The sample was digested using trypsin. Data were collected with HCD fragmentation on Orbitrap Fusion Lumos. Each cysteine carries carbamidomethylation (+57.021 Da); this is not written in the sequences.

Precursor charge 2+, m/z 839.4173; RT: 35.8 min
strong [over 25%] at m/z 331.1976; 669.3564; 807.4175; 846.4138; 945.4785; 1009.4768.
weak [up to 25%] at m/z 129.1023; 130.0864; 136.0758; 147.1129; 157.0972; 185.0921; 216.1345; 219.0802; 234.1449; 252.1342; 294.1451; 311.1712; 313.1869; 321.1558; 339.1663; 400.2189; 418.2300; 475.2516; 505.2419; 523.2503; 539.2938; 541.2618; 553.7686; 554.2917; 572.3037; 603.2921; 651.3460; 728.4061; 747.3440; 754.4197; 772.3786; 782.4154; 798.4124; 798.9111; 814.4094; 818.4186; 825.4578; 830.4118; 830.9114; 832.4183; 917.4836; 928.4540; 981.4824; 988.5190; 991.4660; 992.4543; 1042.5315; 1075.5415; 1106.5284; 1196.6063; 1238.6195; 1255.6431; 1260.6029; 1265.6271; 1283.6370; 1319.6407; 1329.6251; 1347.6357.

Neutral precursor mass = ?
Evaluating 2 × (m/z − 1.00728) gives 1676.820 Da.

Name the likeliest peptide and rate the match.
RAM[Oxidation]LDSGVYPPGSPSK 0.99

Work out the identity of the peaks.
147.11 → y1
234.14 → y2
331.20 → y3
418.23 → y4
475.25 → y5
572.30 → y6
669.36 → y7
832.42 → y8
1075.54 → y11
603.29 → b5
747.34 → b7
846.41 → b8
1009.48 → b9
505.24 → b9++
1106.53 → b10
553.77 → b10++
1260.60 → b12
1347.64 → b13
129.10 → y1-H2O
130.09 → y1-NH3
216.13 → y2-H2O
313.19 → y3-H2O
400.22 → y4-H2O
554.29 → y6-H2O
651.35 → y7-H2O
814.41 → y8-H2O
539.29 → b5-CH4SO
782.42 → b8-CH4SO
945.48 → b9-CH4SO
991.47 → b9-H2O
992.45 → b9-NH3
1042.53 → b10-CH4SO
1196.61 → b12-CH4SO
1283.64 → b13-CH4SO
1329.63 → b13-H2O
818.42 → a8
981.48 → a9
1319.64 → a13
807.42 → prec-CH4SO++
830.41 → prec-H2O++
830.91 → prec-NH3++
157.10 → int. GV
185.09 → int. SP
219.08 → int. AM[Oxidation]
252.13 → int. PPG
339.17 → int. PPGS
523.25 → int. PPGSPS
136.08 → imm(Y)

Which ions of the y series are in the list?
y1, y2, y3, y4, y5, y6, y7, y8 and y11.

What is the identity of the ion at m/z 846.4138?
Peak at m/z 846.4138, assigned b8: the first 8 residues (RAMLDSGV), charge 1+.

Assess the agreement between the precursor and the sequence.
+0.5 ppm, based on a calculated m/z of 839.4169.